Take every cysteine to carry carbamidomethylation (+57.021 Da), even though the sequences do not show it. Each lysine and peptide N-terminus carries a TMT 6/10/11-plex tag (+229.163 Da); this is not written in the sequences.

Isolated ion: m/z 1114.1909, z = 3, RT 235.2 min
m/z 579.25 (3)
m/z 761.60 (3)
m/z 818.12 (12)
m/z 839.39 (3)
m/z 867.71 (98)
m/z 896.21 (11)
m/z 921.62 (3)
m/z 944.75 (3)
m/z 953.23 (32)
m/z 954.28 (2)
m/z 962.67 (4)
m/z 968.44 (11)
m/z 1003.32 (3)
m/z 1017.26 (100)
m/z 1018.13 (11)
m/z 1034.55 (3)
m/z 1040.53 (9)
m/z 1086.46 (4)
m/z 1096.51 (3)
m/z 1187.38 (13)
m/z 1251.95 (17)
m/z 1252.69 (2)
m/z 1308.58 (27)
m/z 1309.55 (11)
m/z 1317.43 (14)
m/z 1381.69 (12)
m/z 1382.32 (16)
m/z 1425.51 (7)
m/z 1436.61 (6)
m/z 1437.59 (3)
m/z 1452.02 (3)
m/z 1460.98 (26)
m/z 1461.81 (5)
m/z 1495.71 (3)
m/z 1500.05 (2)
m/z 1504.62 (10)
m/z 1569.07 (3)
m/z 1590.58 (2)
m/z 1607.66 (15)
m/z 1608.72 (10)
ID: LPSCNLEIIDHIVGNQPDQEMESASEW
Assignment confidence: almost certain
Other contenders: none
Mods: only the fixed ones
Mass error: -2.4 ppm
Bond coverage: 15 of 26
Organism: Rattus norvegicus
Residues whose order the peaks leave open: P2-H11, P17-D18, S25-E26
Assignments:
- 579.25: y5
- 761.60: b11^2
- 818.12: b12^2
- 839.39: y7
- 867.71: b13^2
- 896.21: b14^2
- 953.23: b15^2
- 968.44: y8
- 1017.26: b16^2
- 1096.51: y9
- 1187.38: b19^2
- 1251.95: b20^2
- 1252.69: b9-NH3
- 1308.58: y11
- 1309.55: y11 isotope
- 1317.43: b21^2
- 1381.69: b22^2
- 1425.51: b23^2
- 1436.61: y12
- 1437.59: y12 isotope
- 1460.98: b24^2
- 1500.05: y26^2
- 1504.62: b25^2 or b11-NH3
- 1569.07: b26^2
- 1590.58: y14-NH3
- 1607.66: y14
- 1608.72: y14 isotope

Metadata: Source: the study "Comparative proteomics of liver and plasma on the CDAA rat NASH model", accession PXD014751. The sample analysed here came from Rattus norvegicus. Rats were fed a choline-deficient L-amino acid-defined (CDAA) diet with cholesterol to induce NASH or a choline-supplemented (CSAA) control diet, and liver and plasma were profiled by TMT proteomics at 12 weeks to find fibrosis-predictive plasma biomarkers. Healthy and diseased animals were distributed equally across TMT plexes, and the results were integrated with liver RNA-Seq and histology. Experimental condition: strain: Han Wistar (RjHan:WI); time: 12 weeks on diet; diet: CDAA and CSAA animals mixed in one TMT plex. The digestion used trypsin. Precursors were fragmented using CID; instrument: Orbitrap Fusion Lumos. Fragment m/z values are accurate only to about 0.5.